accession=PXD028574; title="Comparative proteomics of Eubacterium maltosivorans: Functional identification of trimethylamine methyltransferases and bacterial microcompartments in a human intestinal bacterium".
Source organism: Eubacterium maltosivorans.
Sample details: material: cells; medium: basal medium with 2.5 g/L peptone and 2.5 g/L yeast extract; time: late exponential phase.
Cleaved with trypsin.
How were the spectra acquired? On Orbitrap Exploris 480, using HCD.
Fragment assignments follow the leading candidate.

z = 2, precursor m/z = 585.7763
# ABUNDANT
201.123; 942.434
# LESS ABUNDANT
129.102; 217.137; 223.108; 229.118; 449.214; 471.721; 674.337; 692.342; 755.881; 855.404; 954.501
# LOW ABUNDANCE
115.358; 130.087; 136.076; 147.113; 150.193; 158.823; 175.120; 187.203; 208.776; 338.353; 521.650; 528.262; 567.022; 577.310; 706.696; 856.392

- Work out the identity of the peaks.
  129.102 y_1-H2O+ | 130.087 y_1-NH3+ | 136.076 imm. Y | 147.113 y_1+ | 201.123 a_2+ | 229.118 b_2+ | 449.214 y_4+ | 471.721 y_8++ | 528.262 y_9++ | 577.310 y_5+ | 692.342 y_6+ | 855.404 y_7+ | 942.434 y_8+

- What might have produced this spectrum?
  DISYDKNGMK
ID confidence: 99%

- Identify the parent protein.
  Transaldolase (CPZ25_010075, A0A4P9C852), residues 91 to 100.

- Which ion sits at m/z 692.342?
  m/z 692.342 is assigned as y_6+, that is, the last 6 residues (DKNGMK), charge 1+.

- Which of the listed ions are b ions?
  b2.